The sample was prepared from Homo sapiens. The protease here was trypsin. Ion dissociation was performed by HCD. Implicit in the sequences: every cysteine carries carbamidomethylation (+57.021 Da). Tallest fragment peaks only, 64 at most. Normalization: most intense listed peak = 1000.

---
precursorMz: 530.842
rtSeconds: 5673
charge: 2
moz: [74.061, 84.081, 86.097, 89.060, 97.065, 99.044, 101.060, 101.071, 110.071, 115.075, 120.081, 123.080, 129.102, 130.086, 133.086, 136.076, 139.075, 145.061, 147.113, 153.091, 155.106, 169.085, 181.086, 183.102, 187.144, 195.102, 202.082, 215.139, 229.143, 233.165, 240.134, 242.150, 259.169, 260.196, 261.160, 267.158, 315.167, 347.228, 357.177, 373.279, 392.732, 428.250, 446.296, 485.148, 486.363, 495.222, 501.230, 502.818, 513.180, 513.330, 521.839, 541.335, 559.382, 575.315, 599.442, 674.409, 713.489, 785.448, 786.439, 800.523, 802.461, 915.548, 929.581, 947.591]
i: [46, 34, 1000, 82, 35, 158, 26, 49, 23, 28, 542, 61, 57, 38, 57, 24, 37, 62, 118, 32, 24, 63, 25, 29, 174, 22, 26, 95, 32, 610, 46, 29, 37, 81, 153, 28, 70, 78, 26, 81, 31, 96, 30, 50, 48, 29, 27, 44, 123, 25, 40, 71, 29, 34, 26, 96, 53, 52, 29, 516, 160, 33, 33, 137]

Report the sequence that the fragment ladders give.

Neutral mass 1059.669 Da (precursor m/z 530.842, 2+).

y-ion series, C-terminus onward, starting at 19.018 (water plus a proton):
y1 147.113: +128.095 = K
y2 260.196: +113.083 = L/I
y3 373.279: +113.083 = L/I
y4 486.363: +113.084 = L/I
y5 599.442: +113.079 = L/I
y6 713.489: +114.047 = N
y7 800.523: +87.034 = S
y8 947.591: +147.068 = F
Difference between MH+ and the last y ion: 113.09 = L/I

Stepping through the b ions from the N-terminus, beginning from a proton (1.007):
b2 261.160: +260.153 = possibly F + L/I
b 575.315: +314.155 = possibly K + W, or Q + W

Assigned peptide LFSNILILK, theoretical mass 1059.669 Da. The masses do not tell L from I, so that choice is not read from the ladders.

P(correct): 99%
Ion assignments: {"86.097": "imm. L/I", "233.165": "a2", "120.081": "imm. F", "800.523": "y7", "261.160": "b2", "947.591": "y8", "147.113": "y1", "428.250": "internal-SNIL", "373.279": "y3", "260.196": "y2", "315.167": "internal-SNI", "129.102": "y1-H2O", "713.489": "y6", "486.363": "y4", "521.839": "p-H2O 2+", "130.086": "y1-NH3", "575.315": "b5", "84.081": "imm. K-NH3", "929.581": "y8-H2O", "599.442": "y5", "202.082": "internal-SN"}